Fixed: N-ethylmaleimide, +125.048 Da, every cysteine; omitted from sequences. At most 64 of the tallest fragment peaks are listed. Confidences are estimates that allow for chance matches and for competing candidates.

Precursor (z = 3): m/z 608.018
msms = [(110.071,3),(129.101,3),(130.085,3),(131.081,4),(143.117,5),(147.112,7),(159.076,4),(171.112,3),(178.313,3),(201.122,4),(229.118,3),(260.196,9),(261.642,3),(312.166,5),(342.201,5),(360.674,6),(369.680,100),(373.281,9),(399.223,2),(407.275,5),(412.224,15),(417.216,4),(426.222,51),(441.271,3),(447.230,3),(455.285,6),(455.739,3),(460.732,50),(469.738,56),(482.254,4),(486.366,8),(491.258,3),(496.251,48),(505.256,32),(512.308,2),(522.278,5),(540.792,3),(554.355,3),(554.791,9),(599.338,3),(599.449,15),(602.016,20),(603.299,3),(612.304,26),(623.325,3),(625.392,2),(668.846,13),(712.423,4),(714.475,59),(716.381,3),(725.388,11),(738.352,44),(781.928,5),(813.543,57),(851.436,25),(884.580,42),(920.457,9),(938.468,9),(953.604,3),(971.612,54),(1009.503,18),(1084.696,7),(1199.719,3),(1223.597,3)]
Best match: HREVTDLSAVDILLLK
Reliability: 99%
Formula: C81H140N22O25
Theoretical neutral mass: 1821.0360 Da
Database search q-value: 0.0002
Neutral mass: 1821.032 Da
Stretches of unproven order: H1-V4
Fragment assignments: y1 at 147.112 | y2 at 260.196 | y3 at 373.281 | y4 at 486.366 | y5 at 599.449 | y6 at 714.475 | y7 at 813.543 | y7(2+) at 407.275 | y8 at 884.580 | y9 at 971.612 | y10 at 1084.696 | y11 at 1199.719 | b4 at 522.278 | b4(2+) at 261.642 | b5 at 623.325 | b5(2+) at 312.166 | b6 at 738.352 | b6(2+) at 369.680 | b7 at 851.436 | b7(2+) at 426.222 | b8 at 938.468 | b8(2+) at 469.738 | b9 at 1009.503 | b9(2+) at 505.256 | b10(2+) at 554.791 | b11 at 1223.597 | b11(2+) at 612.304 | b12(2+) at 668.846 | b13(2+) at 725.388 | b14(2+) at 781.928 | y1-18 at 129.101 | y1-17 at 130.085 | y9-18 at 953.604 | b6-18(2+) at 360.674 | b7-18(2+) at 417.216 | b8-18 at 920.457 | b8-18(2+) at 460.732 | b9-18(2+) at 496.251 | b11-18(2+) at 603.299 | b13-18(2+) at 716.381 | precursor-18(3+) at 602.016 | int(SA-28) at 131.081 | int(AV-28) at 143.117 | int(SA) at 159.076 | int(AV) at 171.112 | int(VT) at 201.122 | int(EV) at 229.118 | int(DIL) at 342.201 | int(AVDI) at 399.223 | int(VDIL) at 441.271 | int(DILL) at 455.285 | immonium H at 110.071

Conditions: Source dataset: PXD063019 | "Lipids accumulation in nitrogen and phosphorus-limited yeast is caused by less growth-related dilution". Species listed for the study: Yarrowia lipolytica and Rhodotorula toruloides. The sample: strain: IFO0880; material: cells; method: label-free data-dependent acquisition, Orbitrap Fusion Lumos. Enzyme: trypsin. Ions fragmented via HCD.